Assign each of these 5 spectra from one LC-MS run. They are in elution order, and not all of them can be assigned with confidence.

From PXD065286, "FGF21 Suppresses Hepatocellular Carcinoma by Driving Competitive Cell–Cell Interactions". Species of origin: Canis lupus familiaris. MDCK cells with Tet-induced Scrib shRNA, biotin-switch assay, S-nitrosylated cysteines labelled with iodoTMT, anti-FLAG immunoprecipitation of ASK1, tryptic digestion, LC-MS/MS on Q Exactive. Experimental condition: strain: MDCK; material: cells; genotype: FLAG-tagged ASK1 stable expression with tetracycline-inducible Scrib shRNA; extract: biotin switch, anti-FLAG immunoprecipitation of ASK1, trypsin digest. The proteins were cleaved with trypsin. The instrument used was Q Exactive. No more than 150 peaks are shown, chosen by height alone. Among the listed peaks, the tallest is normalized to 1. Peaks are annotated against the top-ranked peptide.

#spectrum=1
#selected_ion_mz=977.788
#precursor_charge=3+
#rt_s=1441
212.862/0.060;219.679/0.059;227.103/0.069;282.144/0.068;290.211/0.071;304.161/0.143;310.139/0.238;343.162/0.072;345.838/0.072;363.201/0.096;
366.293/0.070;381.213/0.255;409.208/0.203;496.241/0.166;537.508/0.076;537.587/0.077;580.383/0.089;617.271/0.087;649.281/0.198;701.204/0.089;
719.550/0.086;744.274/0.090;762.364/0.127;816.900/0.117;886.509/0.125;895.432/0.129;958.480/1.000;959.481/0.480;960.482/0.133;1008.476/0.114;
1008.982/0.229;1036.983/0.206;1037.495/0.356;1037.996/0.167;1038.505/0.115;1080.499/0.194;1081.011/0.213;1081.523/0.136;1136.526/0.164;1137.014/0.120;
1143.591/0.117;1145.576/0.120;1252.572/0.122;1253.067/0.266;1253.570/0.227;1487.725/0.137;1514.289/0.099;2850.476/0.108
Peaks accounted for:
y2	304.16
y5	649.28
y6	762.36
y8	958.48
y10	1143.59
y14	1487.73
y18^2	895.43
y20^2	1008.48
y21^2	1036.98
y22^2	1080.50
y25^2	1252.57
b2	227.10
b3-H2O	310.14
b4-H2O	409.21
b5-H2O	496.24
y8+i	959.48
y8+2i	960.48
y20^2+i	1008.98
y25^2+i	1253.07
y25^2+2i	1253.57
Proposed peptide: EPTVSEQSGPEGTGSTGGEGKPVLSEEER isolated at M+1
Confidence: high
Close rivals: nothing close
Mods: none

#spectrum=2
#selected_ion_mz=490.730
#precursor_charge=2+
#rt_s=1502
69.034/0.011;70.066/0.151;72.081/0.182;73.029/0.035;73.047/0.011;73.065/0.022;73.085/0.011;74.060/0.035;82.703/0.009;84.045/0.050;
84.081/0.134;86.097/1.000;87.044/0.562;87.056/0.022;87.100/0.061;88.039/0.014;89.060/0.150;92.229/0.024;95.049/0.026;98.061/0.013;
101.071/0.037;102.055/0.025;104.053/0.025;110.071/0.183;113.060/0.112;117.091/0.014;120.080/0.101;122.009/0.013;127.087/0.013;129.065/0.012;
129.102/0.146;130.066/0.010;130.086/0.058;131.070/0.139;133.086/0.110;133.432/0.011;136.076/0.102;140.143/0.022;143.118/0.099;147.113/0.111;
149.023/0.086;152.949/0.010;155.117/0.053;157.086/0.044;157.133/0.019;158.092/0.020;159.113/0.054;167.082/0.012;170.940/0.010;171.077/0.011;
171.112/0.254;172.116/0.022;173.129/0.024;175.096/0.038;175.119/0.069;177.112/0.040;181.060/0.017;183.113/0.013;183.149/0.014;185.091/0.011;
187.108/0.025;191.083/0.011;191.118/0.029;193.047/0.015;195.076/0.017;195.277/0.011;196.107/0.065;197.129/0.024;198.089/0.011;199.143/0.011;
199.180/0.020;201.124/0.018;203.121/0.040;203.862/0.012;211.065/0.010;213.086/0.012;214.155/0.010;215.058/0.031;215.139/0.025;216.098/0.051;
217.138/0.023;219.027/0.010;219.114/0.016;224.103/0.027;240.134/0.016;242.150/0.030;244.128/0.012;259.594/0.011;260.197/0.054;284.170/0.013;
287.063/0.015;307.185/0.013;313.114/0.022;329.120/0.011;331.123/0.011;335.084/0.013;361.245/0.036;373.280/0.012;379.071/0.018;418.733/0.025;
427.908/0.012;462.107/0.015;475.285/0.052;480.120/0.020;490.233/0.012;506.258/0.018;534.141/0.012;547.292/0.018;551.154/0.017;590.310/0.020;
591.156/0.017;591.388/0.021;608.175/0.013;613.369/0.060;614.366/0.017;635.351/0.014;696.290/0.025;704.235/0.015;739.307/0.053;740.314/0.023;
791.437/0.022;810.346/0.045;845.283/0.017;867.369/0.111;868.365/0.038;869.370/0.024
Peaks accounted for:
y1	147.11
y2	260.20
y3	361.25
y4	475.29
y5	590.31
y6	739.31
y7	810.35
y8	867.37
b2	171.11
b3	242.15
y1-H2O	129.10
y1-NH3	130.09
b7-NH3	704.24
a2	143.12
a3	214.16
internal N[+0.9840]NT-H2O	313.11
internal N[+0.9840]NT	331.12
internal C[+45.9877]N[+0.9840]N	379.07
internal C[+45.9877]N[+0.9840]NT	480.12
imm(T)	74.06
imm(K-NH3)	84.08
imm(L/I)	86.10
imm(N)	87.06
imm(L/I)+i	87.10
b2+i	172.12
y6+i	740.31
y8+i	868.37
y8+2i	869.37
Proposed peptide: LGAC[+45.9877]N[+0.9840]NTLK
Confidence: high
Close rivals: nothing close

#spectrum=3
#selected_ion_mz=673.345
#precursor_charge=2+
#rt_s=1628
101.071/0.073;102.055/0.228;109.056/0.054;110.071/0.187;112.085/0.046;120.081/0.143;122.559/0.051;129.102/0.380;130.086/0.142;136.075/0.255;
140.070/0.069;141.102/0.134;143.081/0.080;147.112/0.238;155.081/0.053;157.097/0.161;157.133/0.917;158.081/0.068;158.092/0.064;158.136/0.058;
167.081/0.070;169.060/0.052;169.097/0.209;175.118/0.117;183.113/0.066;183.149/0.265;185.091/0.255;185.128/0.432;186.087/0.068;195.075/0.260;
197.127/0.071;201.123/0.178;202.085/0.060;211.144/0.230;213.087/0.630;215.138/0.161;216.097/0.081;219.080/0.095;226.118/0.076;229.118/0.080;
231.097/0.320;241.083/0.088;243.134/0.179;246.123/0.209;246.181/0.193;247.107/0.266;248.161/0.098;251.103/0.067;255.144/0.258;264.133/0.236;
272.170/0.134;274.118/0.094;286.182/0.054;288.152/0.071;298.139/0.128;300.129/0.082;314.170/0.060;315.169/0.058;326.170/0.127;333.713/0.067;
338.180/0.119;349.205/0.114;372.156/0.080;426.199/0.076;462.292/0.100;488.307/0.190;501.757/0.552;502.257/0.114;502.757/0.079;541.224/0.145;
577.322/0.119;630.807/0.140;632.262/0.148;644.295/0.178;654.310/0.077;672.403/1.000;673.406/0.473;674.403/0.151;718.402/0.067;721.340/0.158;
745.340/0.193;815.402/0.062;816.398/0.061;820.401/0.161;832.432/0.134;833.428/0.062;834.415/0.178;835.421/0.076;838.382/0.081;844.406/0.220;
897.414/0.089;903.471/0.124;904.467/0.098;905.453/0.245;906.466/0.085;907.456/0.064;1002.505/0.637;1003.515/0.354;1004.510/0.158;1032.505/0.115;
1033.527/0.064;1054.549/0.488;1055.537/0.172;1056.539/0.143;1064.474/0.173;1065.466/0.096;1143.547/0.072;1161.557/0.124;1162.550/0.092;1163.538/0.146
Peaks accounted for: no ion series assigned
Proposed peptide: unknown

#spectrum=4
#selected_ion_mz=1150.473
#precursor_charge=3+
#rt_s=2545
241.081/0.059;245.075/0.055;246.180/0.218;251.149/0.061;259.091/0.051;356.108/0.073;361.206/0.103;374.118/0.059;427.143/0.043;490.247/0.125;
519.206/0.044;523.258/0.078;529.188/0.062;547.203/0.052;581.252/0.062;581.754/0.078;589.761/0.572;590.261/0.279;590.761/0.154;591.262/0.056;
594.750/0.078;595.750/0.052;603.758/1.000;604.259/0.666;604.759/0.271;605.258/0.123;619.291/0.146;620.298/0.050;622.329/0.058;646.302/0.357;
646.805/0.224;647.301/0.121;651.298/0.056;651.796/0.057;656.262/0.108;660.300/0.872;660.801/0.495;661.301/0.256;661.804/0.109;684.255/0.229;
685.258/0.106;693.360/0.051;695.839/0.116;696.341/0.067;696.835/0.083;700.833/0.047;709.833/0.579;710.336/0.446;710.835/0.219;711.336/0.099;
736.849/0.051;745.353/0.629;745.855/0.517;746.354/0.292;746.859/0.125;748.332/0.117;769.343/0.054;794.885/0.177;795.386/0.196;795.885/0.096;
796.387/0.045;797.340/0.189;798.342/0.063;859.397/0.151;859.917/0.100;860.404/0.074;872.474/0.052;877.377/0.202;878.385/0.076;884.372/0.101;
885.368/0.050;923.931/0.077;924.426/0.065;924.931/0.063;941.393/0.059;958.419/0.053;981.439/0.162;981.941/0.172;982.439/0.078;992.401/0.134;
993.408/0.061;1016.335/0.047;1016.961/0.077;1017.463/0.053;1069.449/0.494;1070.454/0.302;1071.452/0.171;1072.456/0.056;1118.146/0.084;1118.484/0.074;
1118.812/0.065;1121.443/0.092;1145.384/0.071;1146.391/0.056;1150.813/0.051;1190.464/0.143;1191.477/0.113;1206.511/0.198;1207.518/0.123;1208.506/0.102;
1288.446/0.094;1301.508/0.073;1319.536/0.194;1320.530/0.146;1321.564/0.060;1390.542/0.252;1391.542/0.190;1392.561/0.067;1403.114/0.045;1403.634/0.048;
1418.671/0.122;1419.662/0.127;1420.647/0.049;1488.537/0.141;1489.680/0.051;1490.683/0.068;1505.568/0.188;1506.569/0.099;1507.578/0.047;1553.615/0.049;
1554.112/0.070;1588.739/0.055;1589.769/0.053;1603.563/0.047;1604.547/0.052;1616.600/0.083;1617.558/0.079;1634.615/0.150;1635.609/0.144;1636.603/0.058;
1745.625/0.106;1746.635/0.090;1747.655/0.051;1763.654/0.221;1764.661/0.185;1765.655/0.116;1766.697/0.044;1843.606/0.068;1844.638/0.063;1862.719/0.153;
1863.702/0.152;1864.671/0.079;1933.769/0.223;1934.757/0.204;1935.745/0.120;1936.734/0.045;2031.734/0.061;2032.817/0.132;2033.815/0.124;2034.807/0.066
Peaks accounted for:
y2	246.18
y3	361.21
y4	490.25
y5	619.29
y6	748.33
y7	877.38
y8	992.40
y9	1121.44
y10	1288.45
y12	1488.54
y13	1603.56
y17	2031.73
b6	547.20
b7	684.26
b8	797.34
b9	884.37
b10	941.39
b11	1069.45
b12	1206.51
b12^2	603.76
b13^2	660.30
b14	1418.67
b14^2	709.83
b15	1489.68
b15^2	745.35
b16^2	794.89
b17^2	859.40
b18^2	923.93
b19^2	981.44
b20^2	1016.96
y10-H3PO4	1190.46
y12-H3PO4	1390.54
y13-H3PO4	1505.57
y14-H3PO4	1634.62
y15-H3PO4	1763.65
y15-H2O	1843.61
y16-H3PO4	1862.72
y17-H3PO4	1933.77
y18-H3PO4	2032.82
y25-H3PO4^2	1403.11
b6-H2O	529.19
b12-H2O^2	594.75
b13-H2O^2	651.30
b14-H2O^2	700.83
b15-NH3^2	736.85
b29-H3PO4^2	1553.62
a6	519.21
a7	656.26
a8	769.34
internal EE-H2O	241.08
internal ED	245.08
internal HI	251.15
internal EE	259.09
internal EED-H2O	356.11
internal EED	374.12
b12^2+i	604.26
b12^2+2i	604.76
b12^2+3i	605.26
y5+i	620.30
b13-H2O^2+i	651.80
b13^2+i	660.80
b13^2+2i	661.30
b13^2+3i	661.80
b7+i	685.26
b14^2+i	710.34
b14^2+2i	710.84
b14^2+3i	711.34
b15^2+i	745.86
b15^2+2i	746.35
b15^2+3i	746.86
b16^2+i	795.39
b16^2+2i	795.89
b16^2+3i	796.39
b8+i	798.34
y7+i	878.39
b9+i	885.37
b18^2+i	924.43
b18^2+2i	924.93
b19^2+i	981.94
b19^2+2i	982.44
y8+i	993.41
b20^2+i	1017.46
b11+i	1070.45
b11+2i	1071.45
b11+3i	1072.46
y10-H3PO4+i	1191.48
b12+i	1207.52
y12-H3PO4+i	1391.54
b14+i	1419.66
b15+i	1490.68
y13-H3PO4+i	1506.57
y13-H3PO4+2i	1507.58
b29-H3PO4^2+i	1554.11
y14-H3PO4+i	1635.61
y14-H3PO4+2i	1636.60
y15-H3PO4+i	1764.66
y15-H3PO4+2i	1765.66
y17-H3PO4+i	1934.76
y17-H3PO4+2i	1935.75
y17-H3PO4+3i	1936.73
y18-H3PO4+i	2033.82
y18-H3PO4+2i	2034.81
Proposed peptide: C[+45.9877]GSGPVHISGQHLVAVEEDAES[+79.9663]EDEEEEDVK
Confidence: high
Close rivals: nothing close

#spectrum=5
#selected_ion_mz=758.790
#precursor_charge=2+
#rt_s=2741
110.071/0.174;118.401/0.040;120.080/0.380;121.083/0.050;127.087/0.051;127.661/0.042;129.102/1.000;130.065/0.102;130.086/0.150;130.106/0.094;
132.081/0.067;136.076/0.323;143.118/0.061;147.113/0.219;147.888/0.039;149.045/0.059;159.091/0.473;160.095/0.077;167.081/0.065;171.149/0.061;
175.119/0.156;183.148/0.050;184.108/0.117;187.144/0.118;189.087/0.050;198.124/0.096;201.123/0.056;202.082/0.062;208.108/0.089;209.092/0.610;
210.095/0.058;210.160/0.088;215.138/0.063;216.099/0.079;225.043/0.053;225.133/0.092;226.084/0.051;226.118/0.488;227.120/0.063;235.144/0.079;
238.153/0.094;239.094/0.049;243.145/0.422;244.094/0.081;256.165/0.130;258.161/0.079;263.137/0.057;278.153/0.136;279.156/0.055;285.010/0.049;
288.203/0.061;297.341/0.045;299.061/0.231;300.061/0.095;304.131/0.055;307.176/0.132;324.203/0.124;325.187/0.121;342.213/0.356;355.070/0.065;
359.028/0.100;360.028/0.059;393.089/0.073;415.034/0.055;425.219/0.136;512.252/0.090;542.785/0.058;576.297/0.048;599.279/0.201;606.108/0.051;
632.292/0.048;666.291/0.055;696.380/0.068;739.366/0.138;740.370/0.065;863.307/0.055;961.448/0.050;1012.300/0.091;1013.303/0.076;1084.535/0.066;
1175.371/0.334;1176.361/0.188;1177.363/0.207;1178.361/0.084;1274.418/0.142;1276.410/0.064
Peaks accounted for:
y1	147.11
y2	278.15
y3	425.22
y4	512.25
y5	599.28
y7	863.31
y8	1012.30
y9	1175.37
y10	1274.42
b2	243.15
b3	342.21
y1-H2O	129.10
y1-NH3	130.09
b2-H2O	225.13
b2-NH3	226.12
b3-H2O	324.20
b3-NH3	325.19
imm(F)	120.08
imm(Y)	136.08
imm(F)+i	121.08
y1-H2O+i	130.11
b2-NH3+i	227.12
y2+i	279.16
y8+i	1013.30
Proposed peptide: NKVYC[+45.9877]C[+45.9877]DSSFMK
Confidence: high
Close rivals: nothing close